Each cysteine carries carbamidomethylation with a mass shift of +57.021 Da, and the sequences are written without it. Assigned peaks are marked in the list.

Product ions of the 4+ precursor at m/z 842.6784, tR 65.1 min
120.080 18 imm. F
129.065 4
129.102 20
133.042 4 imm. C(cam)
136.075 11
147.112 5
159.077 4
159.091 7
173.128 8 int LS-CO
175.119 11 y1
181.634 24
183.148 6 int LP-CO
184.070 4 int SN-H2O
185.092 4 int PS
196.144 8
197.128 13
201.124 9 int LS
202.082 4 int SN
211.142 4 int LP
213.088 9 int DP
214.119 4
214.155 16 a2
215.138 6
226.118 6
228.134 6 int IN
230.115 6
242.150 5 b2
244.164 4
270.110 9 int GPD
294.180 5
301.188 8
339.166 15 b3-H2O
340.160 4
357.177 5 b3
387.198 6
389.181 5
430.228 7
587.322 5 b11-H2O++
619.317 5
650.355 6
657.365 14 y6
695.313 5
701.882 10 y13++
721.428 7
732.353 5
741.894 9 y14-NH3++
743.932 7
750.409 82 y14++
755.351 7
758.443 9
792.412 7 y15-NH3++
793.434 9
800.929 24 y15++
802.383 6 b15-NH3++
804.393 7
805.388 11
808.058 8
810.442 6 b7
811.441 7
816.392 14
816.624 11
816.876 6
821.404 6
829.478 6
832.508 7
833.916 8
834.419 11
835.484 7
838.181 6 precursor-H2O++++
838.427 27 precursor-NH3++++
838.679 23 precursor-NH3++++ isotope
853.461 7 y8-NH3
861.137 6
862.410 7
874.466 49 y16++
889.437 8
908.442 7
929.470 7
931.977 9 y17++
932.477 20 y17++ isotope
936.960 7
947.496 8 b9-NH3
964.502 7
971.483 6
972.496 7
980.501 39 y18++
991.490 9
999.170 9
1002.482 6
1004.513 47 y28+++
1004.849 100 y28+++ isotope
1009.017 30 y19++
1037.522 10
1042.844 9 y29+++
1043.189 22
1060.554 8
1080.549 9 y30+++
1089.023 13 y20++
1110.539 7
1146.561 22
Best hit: QLDPSRLPGINCGPDFTPSFANLGRPALSNR - good
PTMs: only the fixed ones; Bond coverage: 14 of 30; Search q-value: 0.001; Protein: Eukaryotic translation initiation factor 4 gamma 1 (Eif4g1, Q6NZJ6); Protein's organism: Mus musculus; Measured neutral mass: 3366.684 Da; Order taken from the database: P4-L7, P8-N11, S19-R25, P26-N30

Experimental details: organism=Mus musculus. The sample: material: keratinocytes; genotype: Cre-inducible TurboID-MAP3K1 transgenic. Proteins were proteolysed with trypsin. Instrument: Orbitrap Eclipse; fragmentation: HCD.